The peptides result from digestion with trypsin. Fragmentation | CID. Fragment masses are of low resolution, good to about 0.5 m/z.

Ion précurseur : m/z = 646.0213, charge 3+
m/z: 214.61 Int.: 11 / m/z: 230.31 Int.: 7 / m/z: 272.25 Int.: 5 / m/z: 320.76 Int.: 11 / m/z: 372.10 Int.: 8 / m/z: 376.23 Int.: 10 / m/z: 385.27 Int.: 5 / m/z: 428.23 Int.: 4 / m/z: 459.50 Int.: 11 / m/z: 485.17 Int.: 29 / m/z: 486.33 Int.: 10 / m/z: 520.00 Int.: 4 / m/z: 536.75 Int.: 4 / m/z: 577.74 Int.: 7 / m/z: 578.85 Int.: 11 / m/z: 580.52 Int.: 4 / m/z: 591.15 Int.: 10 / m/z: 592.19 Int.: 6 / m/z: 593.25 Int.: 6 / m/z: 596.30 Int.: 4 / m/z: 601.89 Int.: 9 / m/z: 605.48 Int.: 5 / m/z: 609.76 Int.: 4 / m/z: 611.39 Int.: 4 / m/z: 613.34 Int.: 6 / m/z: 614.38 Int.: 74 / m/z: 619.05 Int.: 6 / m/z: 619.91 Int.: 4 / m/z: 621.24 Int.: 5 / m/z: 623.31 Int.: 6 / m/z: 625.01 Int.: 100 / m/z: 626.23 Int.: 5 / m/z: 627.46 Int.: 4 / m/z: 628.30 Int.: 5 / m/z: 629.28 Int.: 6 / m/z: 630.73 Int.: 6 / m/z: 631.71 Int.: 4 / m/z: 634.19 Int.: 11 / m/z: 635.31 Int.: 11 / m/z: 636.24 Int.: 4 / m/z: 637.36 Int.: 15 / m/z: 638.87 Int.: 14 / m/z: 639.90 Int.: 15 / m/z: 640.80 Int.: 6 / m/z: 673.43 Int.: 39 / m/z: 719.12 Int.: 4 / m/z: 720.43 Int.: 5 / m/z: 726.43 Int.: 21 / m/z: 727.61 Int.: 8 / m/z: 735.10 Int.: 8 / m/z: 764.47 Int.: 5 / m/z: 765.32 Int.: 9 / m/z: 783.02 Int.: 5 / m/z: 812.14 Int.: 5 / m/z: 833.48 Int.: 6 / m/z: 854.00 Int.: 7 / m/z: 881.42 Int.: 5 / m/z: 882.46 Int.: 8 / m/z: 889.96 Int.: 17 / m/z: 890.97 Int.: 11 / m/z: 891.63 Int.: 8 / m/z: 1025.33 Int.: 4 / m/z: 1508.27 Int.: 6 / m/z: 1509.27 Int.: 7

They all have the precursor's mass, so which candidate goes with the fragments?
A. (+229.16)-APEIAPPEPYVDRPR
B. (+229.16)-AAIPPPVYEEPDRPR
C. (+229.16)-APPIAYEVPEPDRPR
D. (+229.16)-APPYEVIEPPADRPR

Select B ((+229.16)-AAIPPPVYEEPDRPR). Totals of matched b and y ions: 7 for A, 14 for B, 9 for C and 7 for D.

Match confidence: 99%
What each peak is:
  428.23 y3
  214.61 y3^2
  320.76 y5^2
  385.27 y6^2
  580.52 y9^2
  629.28 y10^2
  726.43 y12^2
  783.02 y13^2
  372.10 b2
  485.17 b3
  486.33 b3 iso1